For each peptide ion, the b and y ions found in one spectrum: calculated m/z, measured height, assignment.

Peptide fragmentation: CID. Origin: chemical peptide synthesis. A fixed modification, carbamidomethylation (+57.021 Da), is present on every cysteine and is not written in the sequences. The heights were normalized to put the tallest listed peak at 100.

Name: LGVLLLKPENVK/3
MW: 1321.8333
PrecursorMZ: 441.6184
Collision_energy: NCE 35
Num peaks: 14
171.11 4 b2
270.18 5 b3
293.66 3 y5++
357.71 4 y6++
369.27 2 b7++
383.27 3 b4
414.25 6 y7++
470.79 14 y8++
496.35 4 b5
527.34 25 y9++
576.87 25 y10++
586.32 10 y5
605.38 100 y11++
609.43 3 b6

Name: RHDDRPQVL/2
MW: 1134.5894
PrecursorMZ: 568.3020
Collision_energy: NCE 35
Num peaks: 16
231.17 2 y2
294.17 10 b2
340.66 2 b5++
359.23 1 y3
389.19 4 b6++
409.19 79 b3
453.22 14 b7++
456.28 15 y4
490.25 18 y8++
502.75 27 b8++
524.22 87 b4
612.38 88 y5
680.32 15 b5
727.41 100 y6
842.44 23 y7
979.50 22 y8

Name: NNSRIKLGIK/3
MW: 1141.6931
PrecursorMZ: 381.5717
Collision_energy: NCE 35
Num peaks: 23
130.60 11 y2++
147.11 16 y1
215.65 7 y4++
229.09 10 b2
236.62 1 b4++
260.20 3 y2
279.70 3 y5++
293.16 3 b5++
316.13 3 b3
317.22 30 y3
336.24 3 y6++
357.21 6 b6++
413.75 9 b7++
414.29 7 y7++
430.30 60 y4
442.26 6 b8++
457.81 100 y8++
472.23 7 b4
498.80 17 b9++
514.83 57 y9++
558.40 6 y5
585.31 10 b5
713.41 3 b6

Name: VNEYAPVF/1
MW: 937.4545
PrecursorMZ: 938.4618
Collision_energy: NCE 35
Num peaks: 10
343.16 2 b3
362.21 66 y3
433.24 21 y4
506.22 2 b4
577.26 100 b5
596.31 7 y5
674.31 6 b6
725.35 4 y6
773.38 99 b7
839.39 6 y7

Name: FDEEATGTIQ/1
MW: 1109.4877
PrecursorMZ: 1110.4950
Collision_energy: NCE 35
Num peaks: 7
519.28 13 y5
590.31 8 y6
693.27 10 b6
750.29 8 b7
848.40 5 y8
851.34 33 b8
964.43 100 b9

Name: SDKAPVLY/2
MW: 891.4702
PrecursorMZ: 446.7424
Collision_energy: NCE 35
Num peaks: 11
182.08 54 y1
203.07 2 b2
295.17 22 y2
331.16 2 b3
356.21 14 b7++
402.20 5 b4
491.29 5 y4
562.32 4 y5
598.32 30 b6
690.42 7 y6
711.40 100 b7

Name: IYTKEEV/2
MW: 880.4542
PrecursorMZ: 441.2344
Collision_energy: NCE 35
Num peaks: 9
277.15 29 b2
376.17 1 y3
378.20 2 b3
382.69 5 b6++
384.69 1 y6++
504.27 4 y4
605.31 100 y5
764.38 7 b6
768.38 13 y6

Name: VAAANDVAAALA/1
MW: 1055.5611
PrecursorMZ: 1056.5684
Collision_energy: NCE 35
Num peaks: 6
542.26 3 b6
641.33 4 b7
712.36 8 b8
783.40 17 b9
854.44 46 b10
967.52 100 b11

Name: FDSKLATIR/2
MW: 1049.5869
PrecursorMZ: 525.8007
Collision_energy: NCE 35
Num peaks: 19
175.12 6 y1
263.10 5 b2
288.20 6 y2
331.68 1 b6++
350.13 3 b3
351.24 4 y6++
389.25 10 y3
394.75 100 y7++
452.27 10 y8++
460.29 43 y4
478.23 4 b4
573.37 62 y5
591.31 8 b5
662.35 6 b6
701.47 8 y6
763.40 1 b7
788.50 12 y7
876.48 3 b8
903.53 1 y8

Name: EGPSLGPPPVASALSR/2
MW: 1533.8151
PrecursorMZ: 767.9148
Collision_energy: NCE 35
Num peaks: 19
262.15 1 y2
375.24 2 y3
446.27 2 y4
449.26 4 y9++
484.24 11 b5
497.79 8 y10++
526.30 2 y11++
533.30 5 y5
541.26 8 b6
582.84 2 y12++
604.34 8 y6
674.88 14 y14++
800.46 3 y8
897.52 6 y9
931.49 2 b10
994.57 62 y10
1002.53 1 b11
1051.59 100 y11
1164.67 4 y12

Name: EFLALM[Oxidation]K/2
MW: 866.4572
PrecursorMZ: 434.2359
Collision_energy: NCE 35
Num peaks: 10
147.11 4 y1
277.12 6 b2
294.15 53 y2
296.18 17 y5++
390.20 2 b3
407.23 74 y3
478.27 100 y4
574.32 2 b5
591.35 20 y5
721.36 1 b6